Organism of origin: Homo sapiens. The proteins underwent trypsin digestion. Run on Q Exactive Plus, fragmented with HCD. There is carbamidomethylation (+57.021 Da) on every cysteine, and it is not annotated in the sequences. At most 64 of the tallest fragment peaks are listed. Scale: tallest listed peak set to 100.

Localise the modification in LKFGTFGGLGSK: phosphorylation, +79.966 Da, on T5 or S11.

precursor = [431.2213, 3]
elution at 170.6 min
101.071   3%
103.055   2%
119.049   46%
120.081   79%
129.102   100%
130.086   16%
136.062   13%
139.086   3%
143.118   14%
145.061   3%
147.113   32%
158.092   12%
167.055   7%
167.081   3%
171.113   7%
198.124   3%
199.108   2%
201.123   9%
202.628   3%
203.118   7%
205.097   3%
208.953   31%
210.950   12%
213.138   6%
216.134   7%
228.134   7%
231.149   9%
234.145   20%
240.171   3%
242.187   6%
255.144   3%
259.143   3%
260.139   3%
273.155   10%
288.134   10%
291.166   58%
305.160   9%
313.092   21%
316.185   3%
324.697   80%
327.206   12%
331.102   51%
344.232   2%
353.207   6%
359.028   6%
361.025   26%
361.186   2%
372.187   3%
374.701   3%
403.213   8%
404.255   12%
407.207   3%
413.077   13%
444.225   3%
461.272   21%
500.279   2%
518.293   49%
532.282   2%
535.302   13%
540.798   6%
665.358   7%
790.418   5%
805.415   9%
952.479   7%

Localization to T5 is in line with y(2)+ at 234.145, y(3)+ at 291.166 and y(6)+ at 518.293; localization to S11 is not. With the modification at T5, the peptide reads LKFGT[+79.9663]FGGLGSK.

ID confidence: firm, 99%
Explained peaks:
- 120.081: F immonium
- 129.102: y(1)-H2O+
- 130.086: y(1)-NH3+
- 147.113: y(1)+
- 202.628: y(4)++
- 216.134: y(2)-H2O+
- 228.134: int. GGL
- 234.145: y(2)+
- 242.187: b(2)+
- 273.155: y(3)-H2O+
- 291.166: y(3)+
- 374.701: y(8)-H3PO4++
- 403.213: y(9)-H3PO4++
- 404.255: y(4)+
- 461.272: y(5)+
- 500.279: y(6)-H2O+
- 518.293: y(6)+
- 540.798: y(11)-H3PO4++
- 665.358: y(7)+
- 790.418: b(8)-H3PO4+
- 805.415: y(9)-H3PO4+
- 952.479: y(10)-H3PO4+